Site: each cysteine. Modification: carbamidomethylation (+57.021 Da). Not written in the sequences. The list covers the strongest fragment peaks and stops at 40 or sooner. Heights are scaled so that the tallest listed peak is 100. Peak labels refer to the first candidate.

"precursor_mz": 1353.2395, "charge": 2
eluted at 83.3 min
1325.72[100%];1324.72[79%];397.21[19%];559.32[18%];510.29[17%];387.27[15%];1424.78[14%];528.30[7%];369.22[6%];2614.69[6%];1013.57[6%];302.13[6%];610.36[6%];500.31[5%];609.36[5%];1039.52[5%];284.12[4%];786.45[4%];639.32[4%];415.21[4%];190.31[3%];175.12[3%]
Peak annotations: 175.12 is y1 +R, 387.27 is y3 +LV, 559.32 is y5 +GD, 786.45 is y7 +QV, 1013.57 is y9 +QV, 1324.72 is y12 +PVD, 302.13 is b3 +EAT, 415.21 is b4 +L, 528.30 is b5 +L, 284.12 is b3-H2O, 397.21 is b4-H2O, 510.29 is b5-H2O, 609.36 is b6-H2O, 500.31 is a5, 1325.72 is y12 isotope
Sequence: EATLLVDGQELLVPVDQVQVGDLVR
Estimated confidence: fairly high
PTMs: none; Calculated mass: 2704.4647 Da; Precursor mass error: -0.1 ppm; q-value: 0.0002; Protein: Probable copper-exporting P-type ATPase V (ctpV, P9WPS3); Location: 263-287; Taxon: Mycobacterium tuberculosis

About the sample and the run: The sample was obtained from Mycobacterium tuberculosis TBR27. Recorded for this sample: material: inner membrane domain fraction; medium: Middlebrook 7H9 with OADC. The sample was digested using trypsin. Recorded on Q Exactive.